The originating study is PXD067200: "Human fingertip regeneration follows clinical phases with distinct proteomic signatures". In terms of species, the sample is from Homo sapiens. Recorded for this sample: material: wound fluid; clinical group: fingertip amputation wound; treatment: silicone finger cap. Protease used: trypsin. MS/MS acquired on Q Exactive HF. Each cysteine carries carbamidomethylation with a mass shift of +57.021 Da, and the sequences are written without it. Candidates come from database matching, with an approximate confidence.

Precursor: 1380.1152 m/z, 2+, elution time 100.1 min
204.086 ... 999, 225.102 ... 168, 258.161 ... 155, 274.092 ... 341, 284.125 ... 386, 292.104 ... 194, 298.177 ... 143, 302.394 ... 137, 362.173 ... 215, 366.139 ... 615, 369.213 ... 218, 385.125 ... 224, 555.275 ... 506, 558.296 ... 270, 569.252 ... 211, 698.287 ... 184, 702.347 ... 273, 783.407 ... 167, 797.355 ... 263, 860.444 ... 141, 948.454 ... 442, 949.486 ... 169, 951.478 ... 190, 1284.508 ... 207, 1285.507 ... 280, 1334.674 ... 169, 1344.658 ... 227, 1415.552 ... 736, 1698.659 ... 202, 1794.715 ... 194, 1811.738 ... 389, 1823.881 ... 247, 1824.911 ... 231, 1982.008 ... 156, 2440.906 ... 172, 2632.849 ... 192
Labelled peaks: y9 (948.454) | y13 (1344.658) | b3 +SHC (385.125) | b5 +IA (569.252) | b6 +E (698.287) | b7 +V (797.355) | b11 (1284.508) | b12 +M (1415.552) | b15 +PAD (1698.659) | b16 +L (1811.738) | b16-NH3 (1794.715) | internal-PSLA (369.213) | internal-PSLAAD (555.275) | b11 isotope (1285.507)
First choice: SHCIAEVENDEMPADLPSLAADFVE
How sure: high, 90%
PTMs: only the fixed ones | Elemental formula: C117H179N29O44S2 | Calculated monoisotopic mass: 2758.2102 Da | Precursor mass error: +2.0 ppm | Share of listed intensity explained: 43% | Bond coverage: 8 of 24 | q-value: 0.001 | From protein: Albumin (ALB, P02768) | Location: 311-335 | Precursor neutral mass: 2758.216 Da | Residues whose order the peaks leave open: S1-C3, I4-A5, E8-E11, P13-D15, P17-E25